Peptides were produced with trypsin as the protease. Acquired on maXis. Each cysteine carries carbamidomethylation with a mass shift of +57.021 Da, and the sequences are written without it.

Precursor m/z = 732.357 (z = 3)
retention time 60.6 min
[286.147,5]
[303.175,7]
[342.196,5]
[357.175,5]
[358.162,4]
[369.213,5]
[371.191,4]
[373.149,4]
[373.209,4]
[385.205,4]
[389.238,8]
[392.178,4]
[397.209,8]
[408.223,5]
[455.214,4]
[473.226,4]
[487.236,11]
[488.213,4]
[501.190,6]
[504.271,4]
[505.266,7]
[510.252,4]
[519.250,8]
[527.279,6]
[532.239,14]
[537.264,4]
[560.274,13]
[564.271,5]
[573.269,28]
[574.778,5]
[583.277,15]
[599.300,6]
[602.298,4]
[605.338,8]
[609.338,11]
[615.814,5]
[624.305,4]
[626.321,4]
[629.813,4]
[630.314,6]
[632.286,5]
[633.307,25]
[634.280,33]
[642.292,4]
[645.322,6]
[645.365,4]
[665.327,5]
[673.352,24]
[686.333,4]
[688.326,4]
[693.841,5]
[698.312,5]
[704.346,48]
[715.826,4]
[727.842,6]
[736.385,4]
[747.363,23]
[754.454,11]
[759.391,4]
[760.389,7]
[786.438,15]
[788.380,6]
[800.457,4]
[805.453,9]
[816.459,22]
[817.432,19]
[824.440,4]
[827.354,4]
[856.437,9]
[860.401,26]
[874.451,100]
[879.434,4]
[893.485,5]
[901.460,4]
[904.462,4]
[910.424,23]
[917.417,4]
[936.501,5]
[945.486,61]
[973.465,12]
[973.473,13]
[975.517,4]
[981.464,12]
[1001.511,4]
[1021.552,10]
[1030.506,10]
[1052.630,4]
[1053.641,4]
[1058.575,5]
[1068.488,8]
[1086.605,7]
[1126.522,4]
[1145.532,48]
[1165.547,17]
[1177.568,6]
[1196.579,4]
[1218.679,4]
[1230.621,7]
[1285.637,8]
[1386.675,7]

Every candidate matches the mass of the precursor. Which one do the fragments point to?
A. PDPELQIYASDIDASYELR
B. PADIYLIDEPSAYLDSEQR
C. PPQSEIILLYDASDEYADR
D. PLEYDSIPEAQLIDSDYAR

B: PADIYLIDEPSAYLDSEQR. Matching b and y ions: 0 for A, 16 for B, 1 for C and 0 for D.

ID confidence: confident, 99%
Marked peaks: 286.147 -> y2-NH3, 303.175 -> y2, 358.162 -> internal-IDE, 369.213 -> a4, 392.178 -> internal-DIY, 397.209 -> b4, 455.214 -> internal-IDEP, 505.266 -> internal-DIYL, 519.250 -> y4, 560.274 -> b5, 583.277 -> y10++, 634.280 -> y5, 673.352 -> b6, 747.363 -> y6, 786.438 -> b7, 901.460 -> b8, 910.424 -> y7, 981.464 -> y8, 1030.506 -> b9, 1068.488 -> y9, 1165.547 -> y10, 1196.579 -> b11-H2O, 1285.637 -> b12